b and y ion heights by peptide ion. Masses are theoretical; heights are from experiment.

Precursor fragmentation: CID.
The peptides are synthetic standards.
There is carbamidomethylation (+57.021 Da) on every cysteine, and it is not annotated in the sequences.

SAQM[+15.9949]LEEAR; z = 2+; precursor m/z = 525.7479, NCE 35
m/z=159.0764; rel=2; ann=b2,
m/z=175.1190; rel=5; ann=y1,
m/z=246.1561; rel=18; ann=y2,
m/z=287.1350; rel=5; ann=b3,
m/z=375.1987; rel=32; ann=y3,
m/z=434.1704; rel=14; ann=b4,
m/z=446.7133; rel=100; ann=y7++,
m/z=482.2318; rel=7; ann=y8++,
m/z=504.2412; rel=41; ann=y4,
m/z=547.2545; rel=14; ann=b5,
m/z=617.3253; rel=32; ann=y5,
m/z=676.2971; rel=14; ann=b6,
m/z=764.3607; rel=39; ann=y6,
m/z=805.3397; rel=9; ann=b7,
m/z=876.3768; rel=7; ann=b8,
m/z=892.4193; rel=10; ann=y7

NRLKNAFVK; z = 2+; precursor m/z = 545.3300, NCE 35
m/z=246.1812; rel=28; ann=y2,
m/z=271.1513; rel=22; ann=b2,
m/z=349.2088; rel=6; ann=b6++,
m/z=384.2354; rel=16; ann=b3,
m/z=393.2496; rel=16; ann=y3,
m/z=410.2580; rel=3; ann=y7++,
m/z=422.7430; rel=22; ann=b7++,
m/z=464.2867; rel=25; ann=y4,
m/z=472.2773; rel=59; ann=b8++,
m/z=488.3085; rel=6; ann=y8++,
m/z=512.3303; rel=97; ann=b4,
m/z=578.3297; rel=12; ann=y5,
m/z=626.3733; rel=16; ann=b5,
m/z=697.4104; rel=31; ann=b6,
m/z=706.4246; rel=6; ann=y6,
m/z=819.5087; rel=12; ann=y7,
m/z=844.4788; rel=62; ann=b7,
m/z=943.5472; rel=100; ann=b8

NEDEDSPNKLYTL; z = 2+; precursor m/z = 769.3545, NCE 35
m/z=233.1496; rel=15; ann=y2,
m/z=244.0928; rel=2; ann=b2,
m/z=359.1198; rel=2; ann=b3,
m/z=376.2211; rel=1; ann=y6++,
m/z=396.2129; rel=8; ann=y3,
m/z=468.2635; rel=1; ann=y8++,
m/z=488.1623; rel=5; ann=b4,
m/z=509.2970; rel=4; ann=y4,
m/z=515.2096; rel=1; ann=b9++,
m/z=525.7769; rel=1; ann=y9++,
m/z=571.7516; rel=4; ann=b10++,
m/z=590.2982; rel=1; ann=y10++,
m/z=603.1893; rel=12; ann=b5,
m/z=637.3920; rel=6; ann=y5,
m/z=647.8117; rel=6; ann=y11++,
m/z=653.2833; rel=26; ann=b11++,
m/z=690.2213; rel=20; ann=b6,
m/z=703.8071; rel=100; ann=b12++,
m/z=712.3330; rel=15; ann=y12++,
m/z=751.4349; rel=36; ann=y6,
m/z=848.4876; rel=16; ann=y7,
m/z=901.3170; rel=5; ann=b8,
m/z=935.5197; rel=13; ann=y8,
m/z=1029.4120; rel=14; ann=b9,
m/z=1050.5466; rel=7; ann=y9,
m/z=1142.4960; rel=44; ann=b10,
m/z=1179.5892; rel=2; ann=y10,
m/z=1294.6161; rel=6; ann=y11,
m/z=1305.5593; rel=95; ann=b11,
m/z=1406.6071; rel=1; ann=b12

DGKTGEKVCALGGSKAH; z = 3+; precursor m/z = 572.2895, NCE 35
m/z=227.1139; rel=6; ann=y2,
m/z=250.1348; rel=1; ann=y5++,
m/z=278.6455; rel=4; ann=y6++,
m/z=301.1506; rel=4; ann=b3,
m/z=335.1876; rel=4; ann=y7++,
m/z=355.2088; rel=2; ann=y3,
m/z=370.7061; rel=3; ann=y8++,
m/z=402.1983; rel=11; ann=b4,
m/z=408.2165; rel=3; ann=b8++,
m/z=442.2408; rel=5; ann=y4,
m/z=450.7214; rel=8; ann=y9++,
m/z=459.2198; rel=7; ann=b5,
m/z=488.2318; rel=8; ann=b9++,
m/z=499.2623; rel=18; ann=y5,
m/z=500.2556; rel=15; ann=y10++,
m/z=523.7504; rel=11; ann=b10++,
m/z=556.2838; rel=71; ann=y6,
m/z=564.3032; rel=21; ann=y11++,
m/z=580.2924; rel=5; ann=b11++,
m/z=588.2624; rel=9; ann=b6,
m/z=608.8032; rel=6; ann=b12++,
m/z=628.8244; rel=5; ann=y12++,
m/z=637.3139; rel=2; ann=b13++,
m/z=657.3351; rel=43; ann=y13++,
m/z=669.3679; rel=23; ann=y7,
m/z=680.8299; rel=3; ann=b14++,
m/z=707.8590; rel=100; ann=y14++,
m/z=716.3574; rel=8; ann=b7,
m/z=740.4050; rel=13; ann=y8,
m/z=744.8774; rel=13; ann=b15++,
m/z=771.9065; rel=25; ann=y15++,
m/z=780.3959; rel=41; ann=b16++,
m/z=815.4258; rel=7; ann=b8,
m/z=900.4356; rel=9; ann=y9,
m/z=975.4564; rel=1; ann=b9,
m/z=999.5040; rel=2; ann=y10,
m/z=1046.4935; rel=3; ann=b10,
m/z=1159.5776; rel=2; ann=b11

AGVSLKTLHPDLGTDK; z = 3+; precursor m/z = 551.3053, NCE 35
m/z=228.1343; rel=4; ann=b3,
m/z=262.1397; rel=2; ann=y2,
m/z=315.1663; rel=3; ann=b4,
m/z=329.2001; rel=2; ann=b7++,
m/z=363.1874; rel=2; ann=y3,
m/z=373.1900; rel=73; ann=y7++,
m/z=420.2089; rel=5; ann=y4,
m/z=428.2504; rel=5; ann=b5,
m/z=441.7194; rel=13; ann=y8++,
m/z=454.2716; rel=56; ann=b9++,
m/z=498.2614; rel=3; ann=y9++,
m/z=502.7980; rel=10; ann=b10++,
m/z=533.2930; rel=30; ann=y5,
m/z=556.3453; rel=2; ann=b6,
m/z=560.3115; rel=15; ann=b11++,
m/z=612.8328; rel=23; ann=y11++,
m/z=616.8535; rel=3; ann=b12++,
m/z=645.3643; rel=5; ann=b13++,
m/z=648.3199; rel=16; ann=y6,
m/z=657.3930; rel=4; ann=b7,
m/z=669.3748; rel=28; ann=y12++,
m/z=695.8881; rel=7; ann=b14++,
m/z=712.8908; rel=100; ann=y13++,
m/z=745.3727; rel=98; ann=y7,
m/z=753.4016; rel=61; ann=b15++,
m/z=762.4250; rel=50; ann=y14++,
m/z=770.4771; rel=17; ann=b8,
m/z=790.9358; rel=8; ann=y15++,
m/z=882.4316; rel=6; ann=y8,
m/z=907.5359; rel=33; ann=b9,
m/z=995.5156; rel=2; ann=y9,
m/z=1096.5634; rel=3; ann=y10

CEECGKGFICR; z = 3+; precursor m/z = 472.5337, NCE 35
m/z=175.1190; rel=7; ann=y1,
m/z=224.6205; rel=3; ann=y3++,
m/z=290.0805; rel=18; ann=b2,
m/z=298.1547; rel=3; ann=y4++,
m/z=326.6654; rel=3; ann=y5++,
m/z=335.1496; rel=15; ann=y2,
m/z=382.6387; rel=3; ann=b6++,
m/z=390.7129; rel=5; ann=y6++,
m/z=411.1495; rel=3; ann=b7++,
m/z=419.1231; rel=40; ann=b3,
m/z=448.2337; rel=37; ann=y3,
m/z=499.2390; rel=45; ann=y8++,
m/z=563.7603; rel=100; ann=y9++,
m/z=579.1537; rel=8; ann=b4,
m/z=595.3021; rel=8; ann=y4,
m/z=628.2816; rel=28; ann=y10++,
m/z=636.1752; rel=5; ann=b5,
m/z=652.3235; rel=33; ann=y5,
m/z=764.2702; rel=2; ann=b6

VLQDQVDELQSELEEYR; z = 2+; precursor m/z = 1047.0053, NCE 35
m/z=338.1823; rel=15; ann=y2,
m/z=341.2183; rel=3; ann=b3,
m/z=456.2453; rel=5; ann=b4,
m/z=467.2249; rel=21; ann=y3,
m/z=584.3038; rel=9; ann=b5,
m/z=596.2675; rel=35; ann=y4,
m/z=648.3093; rel=2; ann=y10++,
m/z=683.3723; rel=18; ann=b6,
m/z=709.3515; rel=47; ann=y5,
m/z=798.3992; rel=14; ann=b7,
m/z=819.3863; rel=1; ann=y13++,
m/z=838.3941; rel=23; ann=y6,
m/z=925.4261; rel=100; ann=y7,
m/z=927.4418; rel=28; ann=b8,
m/z=940.9291; rel=34; ann=y15++,
m/z=997.4711; rel=4; ann=y16++,
m/z=1053.4847; rel=22; ann=y8,
m/z=1166.5688; rel=50; ann=y9,
m/z=1168.5845; rel=40; ann=b10,
m/z=1255.6165; rel=10; ann=b11,
m/z=1295.6113; rel=26; ann=y10,
m/z=1384.6591; rel=17; ann=b12,
m/z=1410.6383; rel=93; ann=y11,
m/z=1497.7432; rel=21; ann=b13,
m/z=1509.7068; rel=30; ann=y12,
m/z=1626.7858; rel=16; ann=b14,
m/z=1637.7654; rel=10; ann=y13,
m/z=1752.7922; rel=17; ann=y14,
m/z=1755.8284; rel=15; ann=b15,
m/z=1918.8916; rel=11; ann=b16

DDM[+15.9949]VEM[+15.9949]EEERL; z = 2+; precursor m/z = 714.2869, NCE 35
m/z=288.2030; rel=13; ann=y2,
m/z=378.0966; rel=24; ann=b3,
m/z=417.2456; rel=14; ann=y3,
m/z=477.1650; rel=13; ann=b4,
m/z=525.7422; rel=2; ann=y8++,
m/z=546.2882; rel=14; ann=y4,
m/z=599.2599; rel=23; ann=y9++,
m/z=606.2076; rel=16; ann=b5,
m/z=648.7396; rel=100; ann=b10++,
m/z=656.7734; rel=8; ann=y10++,
m/z=675.3308; rel=20; ann=y5,
m/z=753.2430; rel=10; ann=b6,
m/z=822.3662; rel=27; ann=y6,
m/z=882.2856; rel=10; ann=b7,
m/z=951.4088; rel=56; ann=y7,
m/z=1011.3282; rel=11; ann=b8,
m/z=1050.4772; rel=22; ann=y8,
m/z=1140.3707; rel=14; ann=b9,
m/z=1197.5126; rel=1; ann=y9,
m/z=1296.4718; rel=1; ann=b10

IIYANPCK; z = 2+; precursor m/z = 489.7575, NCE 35
m/z=227.1754; rel=24; ann=b2,
m/z=376.6734; rel=5; ann=y6++,
m/z=390.2387; rel=4; ann=b3,
m/z=404.1962; rel=6; ann=y3,
m/z=433.2155; rel=2; ann=y7++,
m/z=461.2758; rel=3; ann=b4,
m/z=518.2391; rel=7; ann=y4,
m/z=575.3188; rel=3; ann=b5,
m/z=589.2762; rel=10; ann=y5,
m/z=752.3396; rel=100; ann=y6,
m/z=832.4022; rel=1; ann=b7,
m/z=865.4236; rel=2; ann=y7

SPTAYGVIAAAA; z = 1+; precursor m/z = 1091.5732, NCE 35
m/z=676.3301; rel=9; ann=b7,
m/z=789.4141; rel=16; ann=b8,
m/z=860.4512; rel=21; ann=b9,
m/z=931.4883; rel=57; ann=b10,
m/z=1002.5255; rel=100; ann=b11

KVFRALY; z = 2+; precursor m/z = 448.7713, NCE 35
m/z=182.0812; rel=13; ann=y1,
m/z=228.1707; rel=6; ann=b2,
m/z=266.1737; rel=1; ann=b4++,
m/z=295.1652; rel=5; ann=y2,
m/z=301.6923; rel=2; ann=b5++,
m/z=358.2343; rel=46; ann=b6++,
m/z=366.2024; rel=38; ann=y3,
m/z=375.2391; rel=5; ann=b3,
m/z=384.7238; rel=3; ann=y6++,
m/z=522.3035; rel=5; ann=y4,
m/z=531.3401; rel=4; ann=b4,
m/z=602.3773; rel=5; ann=b5,
m/z=669.3719; rel=100; ann=y5,
m/z=715.4614; rel=15; ann=b6,
m/z=768.4403; rel=91; ann=y6

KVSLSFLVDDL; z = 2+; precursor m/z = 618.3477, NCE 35
m/z=228.1707; rel=2; ann=b2,
m/z=247.1288; rel=11; ann=y2,
m/z=315.2027; rel=2; ann=b3,
m/z=362.1558; rel=26; ann=y3,
m/z=388.2393; rel=2; ann=b7++,
m/z=428.2867; rel=17; ann=b4,
m/z=437.7735; rel=10; ann=b8++,
m/z=461.2242; rel=27; ann=y4,
m/z=495.2870; rel=4; ann=b9++,
m/z=515.3188; rel=14; ann=b5,
m/z=552.8004; rel=41; ann=b10++,
m/z=574.3083; rel=27; ann=y5,
m/z=662.3872; rel=31; ann=b6,
m/z=721.3767; rel=13; ann=y6,
m/z=775.4713; rel=54; ann=b7,
m/z=808.4087; rel=15; ann=y7,
m/z=874.5397; rel=100; ann=b8,
m/z=921.4928; rel=4; ann=y8,
m/z=989.5666; rel=23; ann=b9,
m/z=1008.5248; rel=5; ann=y9,
m/z=1104.5935; rel=16; ann=b10

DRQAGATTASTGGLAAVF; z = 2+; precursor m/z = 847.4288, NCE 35
m/z=265.1547; rel=2; ann=y2,
m/z=400.1939; rel=2; ann=b3,
m/z=407.2289; rel=2; ann=y4,
m/z=471.2310; rel=4; ann=b4,
m/z=528.2525; rel=2; ann=b5,
m/z=577.3344; rel=1; ann=y6,
m/z=599.2896; rel=9; ann=b6,
m/z=634.3559; rel=2; ann=y7,
m/z=644.3180; rel=5; ann=b14++,
m/z=679.8366; rel=11; ann=b15++,
m/z=700.3373; rel=10; ann=b7,
m/z=715.3552; rel=39; ann=b16++,
m/z=735.4036; rel=4; ann=y8,
m/z=764.8893; rel=100; ann=b17++,
m/z=789.9153; rel=4; ann=y17++,
m/z=801.3849; rel=9; ann=b8,
m/z=822.4356; rel=9; ann=y9,
m/z=872.4221; rel=19; ann=b9,
m/z=893.4727; rel=3; ann=y10,
m/z=959.4541; rel=8; ann=b10,
m/z=994.5204; rel=4; ann=y11,
m/z=1060.5018; rel=9; ann=b11,
m/z=1095.5681; rel=4; ann=y12,
m/z=1117.5232; rel=3; ann=b12,
m/z=1174.5447; rel=2; ann=b13,
m/z=1223.6266; rel=2; ann=y14,
m/z=1287.6288; rel=10; ann=b14,
m/z=1358.6659; rel=8; ann=b15,
m/z=1429.7030; rel=6; ann=b16

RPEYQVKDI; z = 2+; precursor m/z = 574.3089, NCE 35
m/z=247.1288; rel=4; ann=y2,
m/z=254.1611; rel=4; ann=b2,
m/z=337.6665; rel=2; ann=b5++,
m/z=375.2238; rel=9; ann=y3,
m/z=383.2037; rel=3; ann=b3,
m/z=387.2007; rel=2; ann=b6++,
m/z=451.2481; rel=4; ann=b7++,
m/z=474.2922; rel=3; ann=y4,
m/z=508.7616; rel=100; ann=b8++,
m/z=546.2671; rel=3; ann=b4,
m/z=674.3256; rel=16; ann=b5,
m/z=765.4141; rel=2; ann=y6,
m/z=773.3940; rel=56; ann=b6,
m/z=894.4567; rel=2; ann=y7,
m/z=901.4890; rel=12; ann=b7,
m/z=991.5095; rel=1; ann=y8